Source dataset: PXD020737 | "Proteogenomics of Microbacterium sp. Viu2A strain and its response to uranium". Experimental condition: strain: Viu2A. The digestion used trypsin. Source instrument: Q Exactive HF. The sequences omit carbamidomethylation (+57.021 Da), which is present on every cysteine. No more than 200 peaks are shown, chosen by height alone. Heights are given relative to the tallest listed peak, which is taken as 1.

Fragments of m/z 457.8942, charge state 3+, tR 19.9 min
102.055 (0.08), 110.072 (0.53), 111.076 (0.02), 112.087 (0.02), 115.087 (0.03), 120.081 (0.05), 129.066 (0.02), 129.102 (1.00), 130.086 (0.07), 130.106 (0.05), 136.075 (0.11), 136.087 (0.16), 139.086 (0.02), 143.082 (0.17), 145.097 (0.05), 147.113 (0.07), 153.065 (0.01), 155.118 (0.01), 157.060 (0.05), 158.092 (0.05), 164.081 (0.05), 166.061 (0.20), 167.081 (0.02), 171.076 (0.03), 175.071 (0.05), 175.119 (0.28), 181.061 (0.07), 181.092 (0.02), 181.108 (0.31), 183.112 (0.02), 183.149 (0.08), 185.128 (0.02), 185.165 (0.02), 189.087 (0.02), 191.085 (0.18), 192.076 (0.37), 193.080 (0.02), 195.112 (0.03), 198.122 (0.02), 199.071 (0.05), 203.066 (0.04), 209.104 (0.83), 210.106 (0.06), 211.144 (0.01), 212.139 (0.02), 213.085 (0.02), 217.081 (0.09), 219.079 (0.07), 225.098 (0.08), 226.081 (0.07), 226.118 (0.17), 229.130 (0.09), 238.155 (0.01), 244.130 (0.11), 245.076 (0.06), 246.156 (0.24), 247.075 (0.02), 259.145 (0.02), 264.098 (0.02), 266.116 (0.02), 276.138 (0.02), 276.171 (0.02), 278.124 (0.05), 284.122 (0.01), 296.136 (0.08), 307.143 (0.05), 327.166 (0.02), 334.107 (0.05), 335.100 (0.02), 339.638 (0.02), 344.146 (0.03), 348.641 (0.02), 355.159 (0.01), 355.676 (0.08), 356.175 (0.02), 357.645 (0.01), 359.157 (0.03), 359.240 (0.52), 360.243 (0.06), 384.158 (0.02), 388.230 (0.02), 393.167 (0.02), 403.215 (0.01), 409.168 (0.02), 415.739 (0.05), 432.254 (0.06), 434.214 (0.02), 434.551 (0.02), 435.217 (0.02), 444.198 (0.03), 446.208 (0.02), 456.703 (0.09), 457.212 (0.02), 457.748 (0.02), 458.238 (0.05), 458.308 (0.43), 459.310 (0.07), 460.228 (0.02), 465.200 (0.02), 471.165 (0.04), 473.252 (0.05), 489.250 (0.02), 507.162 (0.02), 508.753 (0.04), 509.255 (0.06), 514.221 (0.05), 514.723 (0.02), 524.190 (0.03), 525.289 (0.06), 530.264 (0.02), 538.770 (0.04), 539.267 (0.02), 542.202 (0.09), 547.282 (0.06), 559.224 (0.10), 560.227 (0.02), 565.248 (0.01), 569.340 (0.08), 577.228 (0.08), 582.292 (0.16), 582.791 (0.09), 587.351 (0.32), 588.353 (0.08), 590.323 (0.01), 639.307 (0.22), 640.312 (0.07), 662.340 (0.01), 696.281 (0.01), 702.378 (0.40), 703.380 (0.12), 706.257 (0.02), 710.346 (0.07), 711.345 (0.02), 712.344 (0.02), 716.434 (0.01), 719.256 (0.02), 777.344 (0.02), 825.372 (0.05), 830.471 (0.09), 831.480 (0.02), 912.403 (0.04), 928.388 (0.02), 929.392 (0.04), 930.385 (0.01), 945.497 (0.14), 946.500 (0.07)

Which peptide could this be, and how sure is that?
AHSMDKDEVIAR (confidence 0.99)

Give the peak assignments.
175.119 -> y1; 246.156 -> y2; 359.240 -> y3; 587.351 -> y5; 702.378 -> y6; 830.471 -> y7; 415.739 -> y7++; 945.497 -> y8; 473.252 -> y8++; 538.770 -> y9++; 582.292 -> y10++; 434.214 -> y11+++; 209.104 -> b2; 296.136 -> b3; 542.202 -> b5; 393.167 -> b7++; 158.092 -> y1-NH3; 229.130 -> y2-NH3; 569.340 -> y5-H2O; 530.264 -> y9-NH3++; 278.124 -> b3-H2O; 409.168 -> b4-H2O; 524.190 -> b5-H2O; 384.158 -> b7-H2O++; 181.108 -> a2; 185.128 -> int. IA; 191.085 -> int. SM-CO; 217.081 -> int. DE-CO; 219.079 -> int. SM; 225.098 -> int. HS; 244.130 -> int. DK; 245.076 -> int. DE; 247.075 -> int. MD; 334.107 -> int. SMD; 344.146 -> int. DEV; 359.157 -> int. DKD; 471.165 -> int. HSMD; 102.055 -> E immonium; 110.072 -> H immonium; 112.087 -> R-NH3 immonium; 111.076 -> H immonium isotope; 210.106 -> b2 isotope; 360.243 -> y3 isotope; 434.551 -> y11+++ isotope; 539.267 -> y9++ isotope; 582.791 -> y10++ isotope; 588.353 -> y5 isotope; 703.380 -> y6 isotope; 831.480 -> y7 isotope; 946.500 -> y8 isotope